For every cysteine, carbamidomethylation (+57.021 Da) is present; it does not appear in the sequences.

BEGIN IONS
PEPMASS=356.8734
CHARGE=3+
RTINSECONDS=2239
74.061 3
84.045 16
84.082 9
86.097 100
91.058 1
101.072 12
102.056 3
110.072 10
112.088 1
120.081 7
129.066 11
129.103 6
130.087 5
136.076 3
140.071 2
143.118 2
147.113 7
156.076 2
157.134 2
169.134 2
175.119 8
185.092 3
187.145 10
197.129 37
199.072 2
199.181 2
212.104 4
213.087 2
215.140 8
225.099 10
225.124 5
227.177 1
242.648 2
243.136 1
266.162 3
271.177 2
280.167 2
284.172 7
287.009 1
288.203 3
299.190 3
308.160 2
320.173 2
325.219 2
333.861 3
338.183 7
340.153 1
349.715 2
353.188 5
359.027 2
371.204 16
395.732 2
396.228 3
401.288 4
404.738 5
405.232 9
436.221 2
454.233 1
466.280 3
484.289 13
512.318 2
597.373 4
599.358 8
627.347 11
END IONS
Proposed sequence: EIQTLLSHK
Posterior probability: 99%
Mods: none
Chemical formula: C47H81N13O15
Error: +0.8 ppm
Assigned peaks:
y1(2+) 74.061
imm. E-H2O 84.045
imm. K-NH3 84.082
imm. L/I 86.097
imm. Q 101.072
a1 102.056
imm. H 110.072
y1-H2O 129.103
y1-NH3 130.087
y1 147.113
internal LL-CO 199.181
a2 215.140
internal SH 225.099
b2-H2O 225.124
internal LL 227.177
y4(2+) 242.648
b2 243.136
y2-H2O 266.162
y2 284.172
y5(2+) 299.190
internal LSH-H2O 320.173
internal LSH 338.183
y6(2+) 349.715
y3 371.204
y7-H2O(2+) 404.738
y7-NH3(2+) 405.232
b4-H2O 454.233
y4-H2O 466.280
y4 484.289
y5 597.373

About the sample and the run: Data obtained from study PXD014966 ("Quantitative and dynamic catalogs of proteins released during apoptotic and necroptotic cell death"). Taxon: Homo sapiens. The study maps proteins released by human myeloid cells undergoing TNF-induced apoptosis or necroptosis using label-free proteomics in time-course experiments. These runs are total proteomes of cells treated with vehicle, a caspase inhibitor, or TNF plus a SMAC mimetic for 1 to 7 hours. Enzyme used for proteolysis: trypsin. Fragmentation: HCD.